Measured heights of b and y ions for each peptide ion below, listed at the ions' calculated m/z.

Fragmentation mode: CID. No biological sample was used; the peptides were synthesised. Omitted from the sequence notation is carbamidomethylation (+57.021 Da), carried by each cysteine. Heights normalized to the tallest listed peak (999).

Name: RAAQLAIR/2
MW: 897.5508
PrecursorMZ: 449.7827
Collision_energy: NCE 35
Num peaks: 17
175.119 769 y1
214.124 10 b4(2+)
228.146 30 b2
270.666 50 b5(2+)
288.203 60 y2
299.183 40 b3
306.185 90 b6(2+)
359.240 100 y3
362.727 10 b7(2+)
427.241 210 b4
472.324 110 y4
540.325 350 b5
600.383 100 y5
611.362 969 b6
671.420 370 y6
724.446 999 b7
742.457 609 y7

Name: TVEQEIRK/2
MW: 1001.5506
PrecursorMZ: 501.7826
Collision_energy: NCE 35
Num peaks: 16
147.113 10 y1
201.123 250 b2
303.214 120 y2
330.166 70 b3
337.203 30 y5(2+)
401.725 599 y6(2+)
416.298 230 y3
428.730 20 b7(2+)
451.259 130 y7(2+)
458.225 30 b4
545.341 250 y4
587.267 70 b5
673.399 430 y5
700.351 20 b6
802.442 999 y6
856.452 160 b7

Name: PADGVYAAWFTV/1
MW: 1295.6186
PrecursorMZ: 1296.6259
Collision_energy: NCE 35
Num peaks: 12
440.214 60 b5
552.282 10 y4
603.277 190 b6
674.314 190 b7
694.356 30 y6
745.352 539 b8
857.419 60 y7
931.431 709 b9
1013.509 40 y9
1078.499 999 b10
1128.536 10 y10
1179.547 450 b11

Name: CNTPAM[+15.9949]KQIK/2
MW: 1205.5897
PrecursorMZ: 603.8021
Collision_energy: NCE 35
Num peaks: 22
260.197 185 y2
275.081 444 b2
332.197 111 y5(2+)
376.129 740 b3
388.255 148 y3
410.178 37 b7(2+)
416.241 259 y7(2+)
466.765 222 y8(2+)
473.181 74 b4
474.207 148 b8(2+)
516.350 259 y4
523.787 296 y9(2+)
530.749 333 b9(2+)
544.218 222 b5
663.386 185 y5
691.254 37 b6
734.423 259 y6
819.349 111 b7
831.476 999 y7
932.523 222 y8
947.407 148 b8
1060.491 407 b9

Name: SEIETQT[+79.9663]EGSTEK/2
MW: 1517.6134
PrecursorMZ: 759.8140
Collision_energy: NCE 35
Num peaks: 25
217.082 70 b2
276.155 60 y2
330.166 160 b3
377.203 160 y3
459.209 340 b4
464.235 190 y4
480.190 20 y8(2+)
521.257 500 y5
530.713 10 y9(2+)
560.256 120 b5
595.235 90 y10(2+)
650.299 240 y6
651.777 999 y11(2+)
688.315 210 b6
716.298 90 y12(2+)
831.313 320 y7
959.372 90 y8
998.371 100 b8
1055.393 50 b9
1060.419 829 y9
1142.425 40 b10
1189.462 320 y10
1243.473 30 b11
1302.546 80 y11
1372.515 70 b12

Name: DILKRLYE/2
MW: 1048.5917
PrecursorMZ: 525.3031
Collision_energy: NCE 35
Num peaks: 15
229.118 270 b2
311.124 130 y2
342.202 40 b3
354.706 50 y5(2+)
370.245 10 b6(2+)
411.248 999 y6(2+)
424.208 10 y3
451.777 170 b7(2+)
467.790 859 y7(2+)
580.309 370 y4
626.398 80 b5
708.404 679 y5
739.482 130 b6
821.488 609 y6
902.546 50 b7

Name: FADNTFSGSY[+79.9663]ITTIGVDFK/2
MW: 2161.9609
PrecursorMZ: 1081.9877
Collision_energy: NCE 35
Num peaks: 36
409.208 130 y3
448.183 30 b4
508.277 40 y4
549.230 30 b5
565.298 999 y5
618.799 20 y10(2+)
678.382 170 y6
690.826 70 y12(2+)
696.299 100 b6
734.342 30 y13(2+)
779.430 340 y7
783.331 90 b7
807.876 40 y14(2+)
840.352 40 b8
880.477 679 y8
915.422 80 y16(2+)
927.384 70 b9
972.935 140 y17(2+)
993.562 310 y9
1008.454 130 y18(2+)
1170.414 210 b10
1236.591 250 y10
1283.498 300 b11
1323.623 200 y11
1380.645 529 y12
1384.546 170 b12
1467.677 789 y13
1485.593 70 b13
1598.677 250 b14
1614.745 220 y14
1655.699 80 b15
1715.793 90 y15
1754.767 50 b16
1829.836 20 y16
1869.794 90 b17
1944.863 10 y17

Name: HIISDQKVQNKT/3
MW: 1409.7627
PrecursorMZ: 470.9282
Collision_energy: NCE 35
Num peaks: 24
226.137 65 b4(2+)
248.160 26 y2
251.150 324 b2
295.169 39 y5(2+)
347.680 39 b6(2+)
359.216 65 y6(2+)
362.203 52 y3
364.234 91 b3
411.727 285 b7(2+)
423.246 779 y7(2+)
451.266 117 b4
461.261 571 b8(2+)
480.759 26 y8(2+)
490.262 65 y4
524.275 130 y9(2+)
525.291 52 b9(2+)
566.293 999 b5
580.817 506 y10(2+)
589.330 156 y5
637.359 311 y11(2+)
646.359 480 b11(2+)
694.352 117 b6
717.425 39 y6
822.447 78 b7

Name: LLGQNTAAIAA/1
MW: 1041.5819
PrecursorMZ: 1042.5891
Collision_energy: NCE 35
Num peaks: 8
412.255 10 b4
526.298 40 b5
627.346 30 b6
698.383 80 b7
769.420 280 b8
816.421 50 y9
882.504 999 b9
953.541 749 b10

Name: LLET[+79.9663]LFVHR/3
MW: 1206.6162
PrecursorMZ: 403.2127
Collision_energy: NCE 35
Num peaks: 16
156.593 10 y2(2+)
175.119 30 y1
206.127 20 y3(2+)
227.175 360 b2
279.661 70 y4(2+)
312.178 80 y2
336.203 140 y5(2+)
356.218 20 b3
411.246 80 y3
426.710 40 y6(2+)
491.231 999 y7(2+)
517.260 10 b8(2+)
547.773 769 y8(2+)
558.315 30 y4
650.316 10 b5
671.399 10 y5

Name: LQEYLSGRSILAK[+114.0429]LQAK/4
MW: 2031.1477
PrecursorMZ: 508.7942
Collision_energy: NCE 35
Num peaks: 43
147.113 10 y1
218.150 110 y2
230.150 10 y4(2+)
242.150 290 b2
258.161 20 y6(3+)
346.208 120 y3
351.219 170 y5(2+)
371.193 70 b3
386.737 280 y6(2+)
414.594 20 y10(3+)
433.602 40 y11(3+)
443.279 90 y7(2+)
459.293 460 y4
462.612 70 y12(3+)
474.251 30 b8(2+)
499.821 190 y8(2+)
500.307 300 y13(3+)
517.767 50 b9(2+)
525.295 60 b13(3+)
534.256 70 b4
543.338 10 y9(2+)
554.661 230 y14(3+)
562.989 40 b14(3+)
574.309 120 b10(2+)
597.676 999 y15(3+)
605.676 20 b15(3+)
629.355 140 b16(3+)
630.851 180 b11(2+)
640.362 669 y16(3+)
647.340 20 b5
649.899 100 y11(2+)
666.370 170 b12(2+)
693.415 410 y12(2+)
701.430 160 y5
734.372 30 b6
749.957 190 y13(2+)
772.468 130 y6
787.438 40 b13(2+)
831.489 20 y14(2+)
885.552 60 y7
908.010 10 b15(2+)
1034.526 10 b9
1147.611 20 b10

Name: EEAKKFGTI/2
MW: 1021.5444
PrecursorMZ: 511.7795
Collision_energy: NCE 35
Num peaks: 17
233.150 66 y2
259.092 79 b2
290.171 26 y3
330.130 26 b3
347.218 53 y6(2+)
382.737 959 y7(2+)
395.708 13 b7(2+)
437.239 197 y4
446.232 999 b8(2+)
458.225 26 b4
565.334 421 y5
586.320 26 b5
693.429 171 y6
733.388 26 b6
764.466 447 y7
790.409 26 b7
891.457 66 b8

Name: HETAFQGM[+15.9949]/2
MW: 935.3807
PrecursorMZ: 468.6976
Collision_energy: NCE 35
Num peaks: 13
166.053 150 y1
223.075 599 y2
267.109 10 b2
351.133 290 y3
357.664 30 b6(2+)
368.156 70 b3
386.175 60 b7(2+)
439.194 190 b4
498.202 130 y4
569.239 30 y5
586.262 490 b5
714.321 999 b6
771.342 270 b7